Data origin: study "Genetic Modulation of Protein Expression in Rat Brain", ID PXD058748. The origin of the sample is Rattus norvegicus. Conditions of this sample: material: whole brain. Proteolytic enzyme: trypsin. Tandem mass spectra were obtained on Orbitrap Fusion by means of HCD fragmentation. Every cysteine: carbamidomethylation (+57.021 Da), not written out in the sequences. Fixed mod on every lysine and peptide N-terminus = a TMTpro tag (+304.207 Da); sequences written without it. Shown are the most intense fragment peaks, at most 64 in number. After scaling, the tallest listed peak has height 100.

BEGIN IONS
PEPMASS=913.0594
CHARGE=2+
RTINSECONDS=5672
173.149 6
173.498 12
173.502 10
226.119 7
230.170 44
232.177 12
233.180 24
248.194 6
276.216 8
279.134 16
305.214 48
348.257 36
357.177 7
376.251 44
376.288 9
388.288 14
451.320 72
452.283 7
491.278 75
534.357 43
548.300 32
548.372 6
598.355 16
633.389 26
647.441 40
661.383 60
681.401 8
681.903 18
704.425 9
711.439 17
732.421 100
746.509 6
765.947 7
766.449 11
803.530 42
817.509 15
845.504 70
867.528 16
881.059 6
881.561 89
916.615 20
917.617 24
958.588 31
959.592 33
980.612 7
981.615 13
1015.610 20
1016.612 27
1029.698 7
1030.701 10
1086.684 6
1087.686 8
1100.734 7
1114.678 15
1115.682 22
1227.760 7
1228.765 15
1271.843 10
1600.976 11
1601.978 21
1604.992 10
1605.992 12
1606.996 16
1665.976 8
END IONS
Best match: ADGLAIIGVLM(ox)K 99%
PTMs: oxidation on M11
Molecular formula: C70[13C]14H147N15[15N]4O22S
Calculated mass: 1824.1040 Da
Error: +0.1 ppm
Intensity explained: 65%
Backbone bonds with an ion: 11 of 11
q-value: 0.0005
Protein: Carbonic anhydrase 1 (Ca1, B0BNN3)
Protein positions: 139-150
Observed mass: 1824.104 Da
Annotation: 305.214 = tag ion | 348.257 = a1 | 357.177 = internal DGLA | 376.251 = b1 | 451.320 = y1 | 491.278 = b2 | 534.357 = y2-64 | 548.300 = b3 | 598.355 = y2 | 633.389 = a4 | 647.441 = y3-64 | 661.383 = b4 | 704.425 = a5 | 711.439 = y3 | 732.421 = b5 | 746.509 = y4-64 | 803.530 = y5-64 | 817.509 = a6 | 845.504 = b6 | 867.528 = y5 | 881.059 = precursor-64^2+ | 916.615 = y6-64 | 958.588 = b7 | 959.592 = b7 iso1 | 980.612 = y6 | 1015.610 = b8 | 1029.698 = y7-64 | 1086.684 = a9 | 1087.686 = a9 iso1 | 1100.734 = y8-64 | 1114.678 = b9 | 1227.760 = b10